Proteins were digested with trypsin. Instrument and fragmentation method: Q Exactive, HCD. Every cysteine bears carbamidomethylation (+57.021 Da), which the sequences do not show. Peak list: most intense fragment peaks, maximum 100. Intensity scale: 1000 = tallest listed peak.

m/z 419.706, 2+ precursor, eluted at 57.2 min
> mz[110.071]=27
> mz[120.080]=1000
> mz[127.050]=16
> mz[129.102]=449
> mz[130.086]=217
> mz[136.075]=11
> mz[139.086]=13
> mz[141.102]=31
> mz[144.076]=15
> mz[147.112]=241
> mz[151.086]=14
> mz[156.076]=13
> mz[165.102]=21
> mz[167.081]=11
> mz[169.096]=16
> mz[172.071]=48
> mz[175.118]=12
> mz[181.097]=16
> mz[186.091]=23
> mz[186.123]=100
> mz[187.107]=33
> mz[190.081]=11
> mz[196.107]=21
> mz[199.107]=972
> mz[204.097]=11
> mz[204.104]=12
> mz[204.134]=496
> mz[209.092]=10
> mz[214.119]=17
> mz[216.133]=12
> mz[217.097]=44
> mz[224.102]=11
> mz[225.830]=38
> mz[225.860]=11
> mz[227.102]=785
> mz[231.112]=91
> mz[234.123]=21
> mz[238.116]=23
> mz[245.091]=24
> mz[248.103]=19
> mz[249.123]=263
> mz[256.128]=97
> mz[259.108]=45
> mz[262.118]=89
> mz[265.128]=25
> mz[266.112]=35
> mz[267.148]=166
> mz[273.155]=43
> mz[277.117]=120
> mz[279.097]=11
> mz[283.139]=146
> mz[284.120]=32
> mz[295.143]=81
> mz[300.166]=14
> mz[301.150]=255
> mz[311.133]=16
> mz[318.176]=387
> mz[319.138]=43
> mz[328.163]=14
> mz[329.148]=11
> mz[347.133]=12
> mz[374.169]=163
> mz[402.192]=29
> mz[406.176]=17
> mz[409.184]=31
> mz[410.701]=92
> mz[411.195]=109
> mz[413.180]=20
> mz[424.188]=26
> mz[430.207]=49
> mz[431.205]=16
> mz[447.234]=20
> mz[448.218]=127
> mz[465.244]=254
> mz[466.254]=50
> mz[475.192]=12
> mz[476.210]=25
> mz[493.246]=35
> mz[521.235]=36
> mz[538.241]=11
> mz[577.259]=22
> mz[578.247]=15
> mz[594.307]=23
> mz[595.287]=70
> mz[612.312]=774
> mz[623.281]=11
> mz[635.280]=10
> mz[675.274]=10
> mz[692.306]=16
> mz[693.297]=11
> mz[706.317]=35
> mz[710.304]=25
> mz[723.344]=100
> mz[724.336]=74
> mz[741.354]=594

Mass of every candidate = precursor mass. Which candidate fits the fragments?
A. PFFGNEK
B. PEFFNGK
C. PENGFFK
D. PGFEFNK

Best fit: B
Totals of matched b and y ions: 3 for A, 11 for B, 5 for C and 3 for D.

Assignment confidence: 99%
Interpreted peaks: 120.080 imm F; 129.102 y1-H2O; 130.086 y1-NH3; 144.076 int. NG-CO; 147.112 y1; 172.071 int. NG; 186.123 y2-H2O; 187.107 y2-NH3; 199.107 a2; 204.134 y2; 209.092 b2-H2O; 227.102 b2; 234.123 int. FN-CO; 249.123 int. EF-CO; 259.108 int. EF-H2O; 262.118 int. FN; 267.148 int. FF-CO; 277.117 int. EF; 295.143 int. FF; 300.166 y3-H2O; 301.150 y3-NH3; 318.176 y3; 319.138 int. FNG; 374.169 b3; 406.176 int. EFF-H2O; 409.184 int. FFN; 410.701 precursor-H2O 2+; 411.195 precursor-NH3 2+; 424.188 int. EFF; 447.234 y4-H2O; 448.218 y4-NH3; 465.244 y4; 493.246 a4; 521.235 b4; 595.287 y5-NH3; 612.312 y5; 635.280 b5; 675.274 b6-NH3; 692.306 b6; 723.344 y6-H2O; 741.354 y6